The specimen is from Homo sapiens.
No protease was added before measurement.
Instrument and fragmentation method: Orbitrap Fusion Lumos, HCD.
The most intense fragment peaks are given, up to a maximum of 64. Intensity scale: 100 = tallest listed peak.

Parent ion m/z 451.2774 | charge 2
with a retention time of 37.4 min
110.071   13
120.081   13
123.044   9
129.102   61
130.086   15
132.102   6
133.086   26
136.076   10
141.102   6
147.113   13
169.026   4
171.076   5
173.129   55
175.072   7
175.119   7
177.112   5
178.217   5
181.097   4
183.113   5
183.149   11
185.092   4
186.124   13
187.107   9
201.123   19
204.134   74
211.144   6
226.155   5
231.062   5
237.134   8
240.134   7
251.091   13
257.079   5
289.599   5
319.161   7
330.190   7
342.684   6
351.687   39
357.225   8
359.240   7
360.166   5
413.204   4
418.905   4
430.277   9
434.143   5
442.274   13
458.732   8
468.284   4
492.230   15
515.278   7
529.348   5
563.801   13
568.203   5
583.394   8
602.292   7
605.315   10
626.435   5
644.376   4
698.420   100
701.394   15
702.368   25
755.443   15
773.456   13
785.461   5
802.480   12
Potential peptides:
- VTRILDGK (99%)
Modifications: none; Chemical formula: C39H72N12O12; Precursor mass error: +1.1 ppm; Matched intensity: 50%; Source protein: SH3 domain-binding glutamic acid-rich-like protein 3 (SH3BGRL3, Q9H299); Protein positions: 24-31; Observed mass: 900.540 Da
Labelled peaks:
698.420  b6+
204.134  y2+
129.102  y1-H2O+
173.129  a2+
201.123  b2+
130.086  y1-NH3+
755.443  b7+
442.274  p-H2O++
186.124  y2-H2O+
147.113  y1+
802.480  y7+
187.107  y2-NH3+
583.394  b5+
357.225  b3+
319.161  y3+
183.113  b2-H2O+
Another precursor seems to contribute: DSGDVAALR, 2+, precursor 452.23. Ions: y1+ 175.119, y3+ 359.240, y4+ 430.277, y5+ 529.348, y6+ 644.376, y7+ 701.394